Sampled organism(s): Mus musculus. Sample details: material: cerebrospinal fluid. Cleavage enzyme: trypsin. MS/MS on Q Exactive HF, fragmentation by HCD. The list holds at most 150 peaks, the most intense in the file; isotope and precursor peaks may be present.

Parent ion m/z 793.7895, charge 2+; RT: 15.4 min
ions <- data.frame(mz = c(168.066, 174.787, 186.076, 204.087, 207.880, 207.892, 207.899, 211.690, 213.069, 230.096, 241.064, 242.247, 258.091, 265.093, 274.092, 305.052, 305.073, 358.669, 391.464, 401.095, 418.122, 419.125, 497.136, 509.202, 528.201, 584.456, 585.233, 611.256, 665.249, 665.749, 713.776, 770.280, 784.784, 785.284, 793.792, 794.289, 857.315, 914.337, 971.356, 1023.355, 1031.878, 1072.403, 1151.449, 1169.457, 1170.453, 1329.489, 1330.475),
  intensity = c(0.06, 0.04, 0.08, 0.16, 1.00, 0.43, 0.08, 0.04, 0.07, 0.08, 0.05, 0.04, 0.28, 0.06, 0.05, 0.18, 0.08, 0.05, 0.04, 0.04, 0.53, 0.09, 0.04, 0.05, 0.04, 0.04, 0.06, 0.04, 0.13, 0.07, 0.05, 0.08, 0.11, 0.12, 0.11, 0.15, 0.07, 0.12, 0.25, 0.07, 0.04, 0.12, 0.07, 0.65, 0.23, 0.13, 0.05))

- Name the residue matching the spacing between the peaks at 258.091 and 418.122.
  Subtraction gives 160.031, which matches the residue mass of cysteine (C) with carbamidomethylation (160.031).

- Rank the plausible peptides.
  * C(+57.02)PC(+57.02)PTGGSC(+57.02)TC(+57.02)SDK (secure)

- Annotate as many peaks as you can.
  230.096,a2
258.091,b2
418.122,b3
419.125,b3 13C
509.202,y4
585.233,y11^2
665.249,y12^2
665.749,y12^2 13C
713.776,y13^2
770.280,y6
784.784,precursor-H2O^2
785.284,precursor-NH3^2
793.792,precursor^2
794.289,precursor^2 13C
857.315,y7
914.337,y8
971.356,y9
1072.403,y10
1151.449,y11-H2O
1169.457,y11
1170.453,y11 13C
1329.489,y12